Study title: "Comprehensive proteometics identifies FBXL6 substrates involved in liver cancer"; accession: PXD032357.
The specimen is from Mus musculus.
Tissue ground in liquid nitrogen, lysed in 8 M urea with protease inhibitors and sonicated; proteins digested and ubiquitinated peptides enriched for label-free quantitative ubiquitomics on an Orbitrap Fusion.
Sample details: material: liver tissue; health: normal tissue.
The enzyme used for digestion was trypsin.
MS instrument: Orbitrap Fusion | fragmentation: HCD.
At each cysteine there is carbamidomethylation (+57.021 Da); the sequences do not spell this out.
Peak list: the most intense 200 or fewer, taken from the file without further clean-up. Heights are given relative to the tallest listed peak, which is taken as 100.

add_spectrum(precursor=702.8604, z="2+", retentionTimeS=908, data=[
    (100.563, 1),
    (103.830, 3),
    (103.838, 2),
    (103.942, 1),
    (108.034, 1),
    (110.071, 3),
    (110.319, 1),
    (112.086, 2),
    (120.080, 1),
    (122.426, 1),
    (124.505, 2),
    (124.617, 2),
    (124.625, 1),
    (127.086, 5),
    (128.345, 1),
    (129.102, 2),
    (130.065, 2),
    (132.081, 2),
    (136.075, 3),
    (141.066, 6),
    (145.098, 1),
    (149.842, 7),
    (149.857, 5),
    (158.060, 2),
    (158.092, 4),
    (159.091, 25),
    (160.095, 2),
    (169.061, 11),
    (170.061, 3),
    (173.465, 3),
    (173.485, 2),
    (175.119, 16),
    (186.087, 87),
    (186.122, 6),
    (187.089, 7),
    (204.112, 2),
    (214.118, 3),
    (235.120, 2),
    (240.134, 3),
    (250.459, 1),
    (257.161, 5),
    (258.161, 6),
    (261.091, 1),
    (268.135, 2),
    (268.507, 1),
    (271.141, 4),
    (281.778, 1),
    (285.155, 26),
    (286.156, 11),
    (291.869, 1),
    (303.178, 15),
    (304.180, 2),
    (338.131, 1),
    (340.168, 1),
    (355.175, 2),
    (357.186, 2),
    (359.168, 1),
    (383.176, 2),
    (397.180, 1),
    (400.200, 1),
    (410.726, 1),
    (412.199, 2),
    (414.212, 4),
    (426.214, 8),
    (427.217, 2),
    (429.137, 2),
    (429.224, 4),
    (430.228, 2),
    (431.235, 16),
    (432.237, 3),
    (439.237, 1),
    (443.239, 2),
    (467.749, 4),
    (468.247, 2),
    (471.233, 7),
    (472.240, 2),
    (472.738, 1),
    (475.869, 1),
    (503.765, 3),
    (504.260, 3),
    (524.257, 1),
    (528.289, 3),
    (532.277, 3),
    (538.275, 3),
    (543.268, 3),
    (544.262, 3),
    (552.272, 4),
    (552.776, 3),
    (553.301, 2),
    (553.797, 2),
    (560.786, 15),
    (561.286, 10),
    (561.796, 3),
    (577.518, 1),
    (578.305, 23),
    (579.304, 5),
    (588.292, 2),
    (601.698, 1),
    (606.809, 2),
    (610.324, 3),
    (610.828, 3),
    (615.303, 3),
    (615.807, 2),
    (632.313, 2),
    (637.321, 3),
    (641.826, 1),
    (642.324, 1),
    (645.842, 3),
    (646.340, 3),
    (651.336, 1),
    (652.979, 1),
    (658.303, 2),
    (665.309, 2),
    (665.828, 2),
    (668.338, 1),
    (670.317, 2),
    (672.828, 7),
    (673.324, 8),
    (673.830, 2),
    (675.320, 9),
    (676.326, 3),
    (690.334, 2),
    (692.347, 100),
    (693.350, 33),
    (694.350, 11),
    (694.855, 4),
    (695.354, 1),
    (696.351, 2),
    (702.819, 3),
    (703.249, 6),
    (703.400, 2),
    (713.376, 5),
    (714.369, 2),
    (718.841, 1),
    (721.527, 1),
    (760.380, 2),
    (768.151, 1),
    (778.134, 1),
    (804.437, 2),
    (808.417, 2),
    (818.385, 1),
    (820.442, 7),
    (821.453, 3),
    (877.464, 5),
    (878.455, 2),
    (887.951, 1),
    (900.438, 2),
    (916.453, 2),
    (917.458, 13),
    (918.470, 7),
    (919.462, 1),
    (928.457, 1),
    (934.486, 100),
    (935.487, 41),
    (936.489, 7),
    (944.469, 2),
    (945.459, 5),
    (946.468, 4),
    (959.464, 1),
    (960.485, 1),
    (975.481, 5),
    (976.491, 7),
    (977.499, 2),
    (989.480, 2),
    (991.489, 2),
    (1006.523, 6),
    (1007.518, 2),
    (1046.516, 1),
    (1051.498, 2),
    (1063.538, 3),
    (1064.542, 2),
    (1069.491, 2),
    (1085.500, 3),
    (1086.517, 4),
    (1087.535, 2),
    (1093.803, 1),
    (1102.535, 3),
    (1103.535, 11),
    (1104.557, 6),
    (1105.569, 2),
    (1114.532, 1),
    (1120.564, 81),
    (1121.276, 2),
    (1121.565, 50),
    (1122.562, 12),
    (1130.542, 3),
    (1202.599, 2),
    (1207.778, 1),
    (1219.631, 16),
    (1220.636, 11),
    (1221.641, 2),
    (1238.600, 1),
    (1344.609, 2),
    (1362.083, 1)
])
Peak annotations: 175.119 (y1), 303.178 (y2), 431.235 (y3), 578.305 (y4), 692.347 (y5), 934.486 (y6), 467.749 (y6²⁺), 1120.564 (y7), 560.786 (y7²⁺), 1219.631 (y8), 610.324 (y8²⁺), 186.087 (b2), 285.155 (b3), 471.233 (b4), 713.376 (b5), 357.186 (b5²⁺), 414.212 (b6²⁺), 1102.535 (b8), 675.320 (y5-NH3), 917.458 (y6-NH3), 1103.535 (y7-NH3), 552.272 (y7-NH3²⁺), 1202.599 (y8-NH3), 169.061 (b2-NH3), 696.351 (b5-NH3), 543.268 (b8-NH3²⁺), 158.092 (a2), 257.161 (a3), 443.239 (a4), 186.122 (int NV-CO), 214.118 (int NV), 258.161 (int VW-CO), 286.156 (int VW), 400.200 (int NVW), 429.224 (int WK[GG]), 504.260 (int K[GG]NF), 528.289 (int VWK[GG]), 632.313 (int K[GG]NFQ), 690.334 (int WK[GG]NF), 112.086 (immonium R-NH3), 120.080 (immonium F), 159.091 (immonium W), 160.095 (immonium W M+1), 187.089 (b2 M+1), 304.180 (y2 M+1), 430.228 (int WK[GG] M+1), 432.237 (y3 M+1), 468.247 (y6²⁺ M+1), 472.240 (b4 M+1), 552.776 (y7-NH3²⁺ M+1), 561.286 (y7²⁺ M+1), 579.304 (y4 M+1), 610.828 (y8²⁺ M+1), 676.326 (y5-NH3 M+1), 693.350 (y5 M+1), 694.350 (y5 M+2), 695.354 (y5 M+3), 935.487 (y6 M+1), 936.489 (y6 M+2), 1121.565 (y7 M+1), 1122.562 (y7 M+2), 1220.636 (y8 M+1), 1221.641 (y8 M+2)
Candidate peptides: {"ANVWK[GG]NFQQR": "very high"}
Chemical formula: C62H93N21O17 | Error: +0.3 ppm | Matched intensity: 74% | Backbone bonds with an ion: 8 of 9 | From protein: Long-chain fatty acid transport protein 5 (Slc27a5, Q4LDG0) | Residues: 412-421 | Protein's organism: Mus musculus | Order not fixed by the main ion series: A1-N2